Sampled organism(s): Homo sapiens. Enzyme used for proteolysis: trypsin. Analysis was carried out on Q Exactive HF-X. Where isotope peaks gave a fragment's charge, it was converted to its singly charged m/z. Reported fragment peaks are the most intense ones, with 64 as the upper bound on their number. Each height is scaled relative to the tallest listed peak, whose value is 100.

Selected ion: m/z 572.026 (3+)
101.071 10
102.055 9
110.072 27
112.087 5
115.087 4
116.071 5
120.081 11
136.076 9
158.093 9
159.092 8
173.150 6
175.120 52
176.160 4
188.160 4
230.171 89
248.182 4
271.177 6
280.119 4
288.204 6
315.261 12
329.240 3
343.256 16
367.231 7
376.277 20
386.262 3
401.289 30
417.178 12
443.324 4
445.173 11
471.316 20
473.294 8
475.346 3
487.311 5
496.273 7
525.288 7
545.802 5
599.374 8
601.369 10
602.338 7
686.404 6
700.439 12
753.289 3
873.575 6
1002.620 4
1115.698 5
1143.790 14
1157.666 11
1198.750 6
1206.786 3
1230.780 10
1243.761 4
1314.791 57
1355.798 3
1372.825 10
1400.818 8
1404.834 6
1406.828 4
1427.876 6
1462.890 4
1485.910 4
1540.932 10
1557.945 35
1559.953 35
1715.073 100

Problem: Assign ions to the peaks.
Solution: 175.120 is y1, 288.204 is y2, 401.289 is y3, 873.575 is y5, 1002.620 is y6, 1115.698 is y7, 1243.761 is y8, 343.256 is b1, 471.316 is b2, 599.374 is b3, 1198.750 is b6, 158.093 is y1-NH3, 271.177 is y2-NH3, 315.261 is a1, 443.324 is a2, 602.338 is internal EK[+229.1629]D, 101.071 is immonium Q, 102.055 is immonium E, 112.087 is immonium R-NH3, 230.171 is tag ion

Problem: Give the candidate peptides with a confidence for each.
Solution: [+229.1629]-IQQIEK[+229.1629]DILR - 0.99